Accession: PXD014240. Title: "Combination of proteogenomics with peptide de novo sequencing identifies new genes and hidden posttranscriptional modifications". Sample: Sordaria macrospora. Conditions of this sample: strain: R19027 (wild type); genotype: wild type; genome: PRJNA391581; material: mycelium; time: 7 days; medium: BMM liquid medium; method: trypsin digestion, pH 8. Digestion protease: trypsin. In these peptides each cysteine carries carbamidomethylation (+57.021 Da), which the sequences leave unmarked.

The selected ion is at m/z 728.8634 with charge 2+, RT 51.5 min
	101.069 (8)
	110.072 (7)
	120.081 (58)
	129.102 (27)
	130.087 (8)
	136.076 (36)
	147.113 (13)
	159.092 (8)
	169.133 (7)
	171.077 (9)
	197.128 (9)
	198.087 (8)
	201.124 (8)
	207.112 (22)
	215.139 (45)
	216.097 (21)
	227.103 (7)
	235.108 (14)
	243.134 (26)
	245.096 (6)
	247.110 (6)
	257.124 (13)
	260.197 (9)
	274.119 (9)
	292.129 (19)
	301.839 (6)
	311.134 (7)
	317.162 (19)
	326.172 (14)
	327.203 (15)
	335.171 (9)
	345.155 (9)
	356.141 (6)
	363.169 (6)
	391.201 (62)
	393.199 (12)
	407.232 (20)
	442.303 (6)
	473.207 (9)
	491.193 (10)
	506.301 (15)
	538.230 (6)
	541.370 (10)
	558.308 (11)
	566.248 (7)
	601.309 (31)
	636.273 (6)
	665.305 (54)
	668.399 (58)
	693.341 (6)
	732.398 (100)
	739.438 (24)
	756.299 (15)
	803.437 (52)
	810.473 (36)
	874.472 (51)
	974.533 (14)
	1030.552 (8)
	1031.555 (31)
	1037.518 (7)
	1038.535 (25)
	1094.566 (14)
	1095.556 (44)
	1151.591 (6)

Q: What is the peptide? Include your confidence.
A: AGSFGYAAPEVM[Oxidation]LK
Certainty: 99%

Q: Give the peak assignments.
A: 147.113 y1+; 260.197 y2+; 407.232 y3+; 506.301 y4+; 732.398 y6+; 803.437 y7+; 874.472 y8+; 1037.518 y9+; 1094.566 y10+; 693.341 y13++; 216.097 b3+; 363.169 b4+; 129.102 y1-H2O+; 130.087 y1-NH3+; 442.303 y4-CH4SO+; 668.399 y6-CH4SO+; 739.438 y7-CH4SO+; 810.473 y8-CH4SO+; 1030.552 y10-CH4SO+; 198.087 b3-H2O+; 345.155 b4-H2O+; 636.273 b7-H2O+; 101.069 a2+; 335.171 a4+; 274.119 int GSF-H2O; 292.129 int GSF; 326.172 int PEV; 473.207 int PEVM[Oxidation]; 120.081 immonium F; 136.076 immonium Y

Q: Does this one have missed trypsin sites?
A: No missed sites.

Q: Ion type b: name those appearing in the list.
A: b3 and b4.

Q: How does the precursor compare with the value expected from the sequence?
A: The m/z should be 728.8607 in theory, so the error is +3.7 ppm.